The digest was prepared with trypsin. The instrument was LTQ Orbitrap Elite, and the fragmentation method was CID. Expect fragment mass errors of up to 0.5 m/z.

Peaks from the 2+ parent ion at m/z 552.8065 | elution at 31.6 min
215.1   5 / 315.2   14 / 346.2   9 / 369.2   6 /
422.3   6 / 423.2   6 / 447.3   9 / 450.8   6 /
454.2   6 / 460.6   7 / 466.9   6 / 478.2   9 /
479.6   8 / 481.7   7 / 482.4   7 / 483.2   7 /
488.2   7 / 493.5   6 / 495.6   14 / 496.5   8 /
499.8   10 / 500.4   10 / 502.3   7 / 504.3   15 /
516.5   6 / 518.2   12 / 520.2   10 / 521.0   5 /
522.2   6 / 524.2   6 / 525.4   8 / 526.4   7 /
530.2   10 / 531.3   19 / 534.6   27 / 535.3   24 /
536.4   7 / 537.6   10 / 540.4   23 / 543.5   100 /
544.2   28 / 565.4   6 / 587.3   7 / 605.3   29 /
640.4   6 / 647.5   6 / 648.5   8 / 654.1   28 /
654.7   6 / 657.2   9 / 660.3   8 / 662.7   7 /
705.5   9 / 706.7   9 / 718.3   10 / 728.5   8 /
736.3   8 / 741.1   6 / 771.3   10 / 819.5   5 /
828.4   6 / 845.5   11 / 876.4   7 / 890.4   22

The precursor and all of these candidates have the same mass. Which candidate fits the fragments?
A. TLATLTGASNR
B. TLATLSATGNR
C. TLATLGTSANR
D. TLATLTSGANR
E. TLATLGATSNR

Choice B, TLATLSATGNR. Matched b and y fragment ions: 9 for A, 11 for B, 8 for C, 8 for D and 7 for E.

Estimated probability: 99%
Matched peaks:
mz,ion
346.2,y3+
447.3,y4+
518.2,y5+
605.3,y6+
718.3,y7+
819.5,y8+
890.4,y9+
502.3,y10++
215.1,b2+
500.4,b5+
369.2,b4-H2O+
482.4,b5-H2O+
640.4,b7-H2O+
543.5,precursor-H2O++